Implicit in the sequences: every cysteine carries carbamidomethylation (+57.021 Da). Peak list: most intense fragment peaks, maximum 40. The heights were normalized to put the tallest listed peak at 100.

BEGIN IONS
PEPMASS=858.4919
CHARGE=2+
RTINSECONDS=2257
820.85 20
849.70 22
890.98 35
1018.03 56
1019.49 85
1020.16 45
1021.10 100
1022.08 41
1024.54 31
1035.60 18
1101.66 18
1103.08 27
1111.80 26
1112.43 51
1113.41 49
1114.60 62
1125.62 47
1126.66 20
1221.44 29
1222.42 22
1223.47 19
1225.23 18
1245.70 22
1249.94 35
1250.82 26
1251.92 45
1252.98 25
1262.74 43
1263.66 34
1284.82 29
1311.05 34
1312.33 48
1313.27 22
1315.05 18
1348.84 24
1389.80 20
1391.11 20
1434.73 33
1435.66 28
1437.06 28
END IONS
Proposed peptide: VQLLHTQNTSLINTK(+6.02)
Confidence: 75%
Other candidates: another sequence or form 25%
What each peak is: {"849.70": "prec-H2O^2", "1024.54": "y9", "1035.60": "b9", "1125.62": "y10", "1126.66": "y10 iso1", "1245.70": "y11-NH3", "1262.74": "y11", "1263.66": "y11 iso1", "1348.84": "b12"}

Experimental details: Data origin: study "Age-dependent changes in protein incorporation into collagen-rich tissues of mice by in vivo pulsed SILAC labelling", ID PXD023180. The biological source of the sample is Mus musculus. Sample conditions: treatment: pulsed SILAC heavy lysine diet. The digesting enzyme was trypsin. Fragmented by CID. Fragment tolerance: 0.5 m/z.